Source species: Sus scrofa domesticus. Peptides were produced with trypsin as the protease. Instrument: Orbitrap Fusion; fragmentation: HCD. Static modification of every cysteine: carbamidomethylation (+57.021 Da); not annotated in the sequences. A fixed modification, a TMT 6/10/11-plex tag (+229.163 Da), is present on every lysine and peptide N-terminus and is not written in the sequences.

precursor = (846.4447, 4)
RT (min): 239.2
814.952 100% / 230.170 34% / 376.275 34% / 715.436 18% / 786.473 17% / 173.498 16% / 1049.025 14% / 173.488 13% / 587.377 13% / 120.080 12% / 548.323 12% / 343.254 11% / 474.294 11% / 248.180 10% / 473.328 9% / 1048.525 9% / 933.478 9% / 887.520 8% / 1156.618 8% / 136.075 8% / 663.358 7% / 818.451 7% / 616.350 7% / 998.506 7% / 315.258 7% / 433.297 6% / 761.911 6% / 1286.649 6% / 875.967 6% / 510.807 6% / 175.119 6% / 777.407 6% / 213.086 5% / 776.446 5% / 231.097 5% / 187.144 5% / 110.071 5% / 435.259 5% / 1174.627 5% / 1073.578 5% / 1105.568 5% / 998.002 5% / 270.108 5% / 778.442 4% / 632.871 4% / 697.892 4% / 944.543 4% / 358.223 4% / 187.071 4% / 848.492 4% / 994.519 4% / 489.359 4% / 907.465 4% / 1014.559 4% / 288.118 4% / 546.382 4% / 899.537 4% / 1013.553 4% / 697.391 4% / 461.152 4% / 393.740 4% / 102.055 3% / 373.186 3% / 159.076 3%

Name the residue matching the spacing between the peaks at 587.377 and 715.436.
The interval measures 128.059 and matches glutamine (Q), residue mass 128.059.

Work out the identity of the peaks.
E immonium 102.055, intact tag 230.170, internal-TGE-18 270.108, internal-TGE 288.118, a1 315.258, b1 343.254, y1 376.275, internal-TEDD 461.152, b2 474.294, y5^2 510.807, y3 548.323, b3 587.377, y7^2 632.871, y8^2 697.391, y8^2 isotope 697.892, b4 715.436, y9^2 761.911, b5 786.473, y10^2 818.451, y11^2 875.967, b6 887.520, y12^2 933.478, b7 944.543, y13^2 998.002, y13^2 isotope 998.506, y14^2 1048.525, y14^2 isotope 1049.025, b8 1073.578, b9-18 1156.618, b9 1174.627

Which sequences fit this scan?
IMLQATGETITEDDIEELMKDGDK
Confidence: 0.99
Next best: none close